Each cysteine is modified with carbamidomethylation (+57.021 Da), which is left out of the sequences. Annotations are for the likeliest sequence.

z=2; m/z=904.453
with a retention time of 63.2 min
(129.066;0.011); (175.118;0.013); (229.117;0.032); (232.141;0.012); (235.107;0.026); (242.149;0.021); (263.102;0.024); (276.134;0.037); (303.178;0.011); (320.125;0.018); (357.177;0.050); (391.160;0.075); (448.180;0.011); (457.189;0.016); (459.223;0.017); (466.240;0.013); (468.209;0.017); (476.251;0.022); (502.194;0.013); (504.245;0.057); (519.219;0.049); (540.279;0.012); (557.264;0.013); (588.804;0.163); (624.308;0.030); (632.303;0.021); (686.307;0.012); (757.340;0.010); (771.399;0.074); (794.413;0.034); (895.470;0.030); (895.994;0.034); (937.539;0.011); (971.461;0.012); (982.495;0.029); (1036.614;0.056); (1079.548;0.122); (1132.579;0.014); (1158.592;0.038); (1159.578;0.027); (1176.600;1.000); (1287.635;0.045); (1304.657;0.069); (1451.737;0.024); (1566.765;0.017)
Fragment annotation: b(2) (129.066), y(1) (175.118), int ID (229.117), y(2) (232.141), int YA (235.107), b(3) (242.149), int DF (263.102), int FQ (276.134), y(3) (303.178), b(4) (357.177), int DFQ (391.160), y(4) (466.240), a(5) (476.251), b(5) (504.245), y(11)++ (540.279), y(12)++ (588.804), y(6) (624.308), b(6) (632.303), y(8) (794.413), y(9) (895.470), y(10) (982.495), y(11) (1079.548), y(12)-H2O (1158.592), y(12)-NH3 (1159.578), y(12) (1176.600), y(13)-NH3 (1287.635), y(13) (1304.657), y(14) (1451.737), y(15) (1566.765)
Best match: GAIDFQPPSTGLGTYAGR
P(correct): 0.99
Mods: none | Elemental formula: C80H122N22O26 | Intensity explained: 85% | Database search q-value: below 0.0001 | Protein match: Transketolase (SMACR_04018, A0A8S8ZPE7) | Protein's organism: Sordaria macrospora | Order taken from the database: G1-A2, G11-L12, G13-T14

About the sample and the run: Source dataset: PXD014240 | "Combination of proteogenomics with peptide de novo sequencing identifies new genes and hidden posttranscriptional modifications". Source species: Sordaria macrospora. Recorded for this sample: strain: R19027 (wild type); genotype: wild type; genome: PRJNA391581; material: mycelium; time: 7 days; medium: BMM liquid medium; method: trypsin digestion, pH 8. Cleaved with trypsin.